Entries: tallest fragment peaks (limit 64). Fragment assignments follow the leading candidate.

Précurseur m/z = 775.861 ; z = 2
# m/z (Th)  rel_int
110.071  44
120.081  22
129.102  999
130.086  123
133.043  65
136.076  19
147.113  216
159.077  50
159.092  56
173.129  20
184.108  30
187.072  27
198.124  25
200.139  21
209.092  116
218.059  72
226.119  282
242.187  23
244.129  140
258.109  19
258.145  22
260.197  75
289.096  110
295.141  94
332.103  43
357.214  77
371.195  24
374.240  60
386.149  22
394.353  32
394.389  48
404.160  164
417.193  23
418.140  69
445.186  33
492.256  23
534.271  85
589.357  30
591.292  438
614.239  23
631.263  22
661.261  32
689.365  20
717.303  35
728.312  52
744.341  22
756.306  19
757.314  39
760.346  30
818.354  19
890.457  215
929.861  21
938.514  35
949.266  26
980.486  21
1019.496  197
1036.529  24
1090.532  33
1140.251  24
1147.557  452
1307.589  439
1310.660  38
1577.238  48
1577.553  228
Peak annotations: 147.113 (y1) | 260.197 (y2) | 374.240 (y3) | 534.271 (y4) | 591.292 (y5) | 890.457 (y7) | 1019.496 (y8) | 1090.532 (y9) | 1147.557 (y10) | 1307.589 (y11) | 244.129 (b2) | 404.160 (b3) | 661.261 (b6) | 129.102 (y1-H2O) | 130.086 (y1-NH3) | 242.187 (y2-H2O) | 357.214 (y3-NH3) | 760.346 (y6-NH3) | 226.119 (b2-H2O) | 386.149 (b3-H2O) | 757.314 (b7-NH3) | 218.059 (internal-C[+57.0215]G) | 258.109 (internal-GAE) | 289.096 (internal-C[+57.0215]GA) | 332.103 (internal-GC[+57.0215]N) | 371.195 (internal-GAEL) | 417.193 (internal-KC[+57.0215]GA) | 418.140 (internal-C[+57.0215]GAE) | 445.186 (internal-GC[+57.0215]NI) | 133.043 (imm(C(cam))) | 159.092 (imm(W))
Hits:
1) DKC[+57.0215]GAELWGC[+57.0215]NIK	99%
Mods: carbamidomethylation on C3 and carbamidomethylation on C10
Calculated monoisotopic mass: 1549.7017 Da
Intensity explained: 78%
Observed mass: 1549.707 Da

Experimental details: This one is from Schistosoma mansoni. The sample: material: esophageal fragment; time: adult, 45 days after mouse infection. The protease used was trypsin.